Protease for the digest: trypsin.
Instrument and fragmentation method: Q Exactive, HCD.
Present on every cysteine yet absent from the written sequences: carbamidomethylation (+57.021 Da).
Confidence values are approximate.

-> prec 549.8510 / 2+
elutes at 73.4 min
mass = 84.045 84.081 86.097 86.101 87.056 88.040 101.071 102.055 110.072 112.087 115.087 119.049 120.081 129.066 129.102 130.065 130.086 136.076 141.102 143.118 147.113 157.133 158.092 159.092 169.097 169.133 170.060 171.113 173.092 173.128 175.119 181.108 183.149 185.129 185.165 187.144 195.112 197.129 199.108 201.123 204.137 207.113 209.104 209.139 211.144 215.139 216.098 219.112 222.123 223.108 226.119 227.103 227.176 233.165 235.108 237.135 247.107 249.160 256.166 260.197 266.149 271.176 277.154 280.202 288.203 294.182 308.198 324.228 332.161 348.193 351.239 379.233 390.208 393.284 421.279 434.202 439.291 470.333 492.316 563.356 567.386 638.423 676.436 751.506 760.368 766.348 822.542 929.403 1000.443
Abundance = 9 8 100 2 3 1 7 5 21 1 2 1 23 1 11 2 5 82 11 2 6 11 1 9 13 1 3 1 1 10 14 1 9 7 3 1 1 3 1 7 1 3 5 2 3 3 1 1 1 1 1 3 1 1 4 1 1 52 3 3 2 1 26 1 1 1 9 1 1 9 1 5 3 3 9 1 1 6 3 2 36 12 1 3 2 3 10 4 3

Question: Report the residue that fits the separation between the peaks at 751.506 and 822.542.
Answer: The gap amounts to 71.036; the matching residue is alanine (A) at residue mass 71.037.

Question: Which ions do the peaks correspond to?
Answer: 84.081: immonium K-NH3 | 86.097: immonium L/I | 129.102: y1-H2O | 130.086: y1-NH3 | 136.076: immonium Y | 141.102: int. AP-CO | 147.113: y1 | 157.133: int. LA-CO | 169.097: int. AP | 183.149: int. PI-CO | 185.129: int. LA | 195.112: int. PP | 211.144: int. PI | 227.176: int. II | 249.160: a2 | 256.166: int. AIA | 260.197: y2 | 266.149: int. APP | 277.154: b2 | 308.198: int. PPI | 324.228: int. PII | 348.193: b3 | 379.233: int. IAPP | 421.279: int. PPII | 470.333: y4 | 567.386: y5 | 638.423: y6 | 751.506: y7 | 822.542: y8

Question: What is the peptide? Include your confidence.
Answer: YLAIAPPIIK
Match confidence: 99%

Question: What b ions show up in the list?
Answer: b2 and b3.

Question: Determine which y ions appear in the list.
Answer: y1, y2, y4, y5, y6, y7 and y8.

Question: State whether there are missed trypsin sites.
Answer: No, none.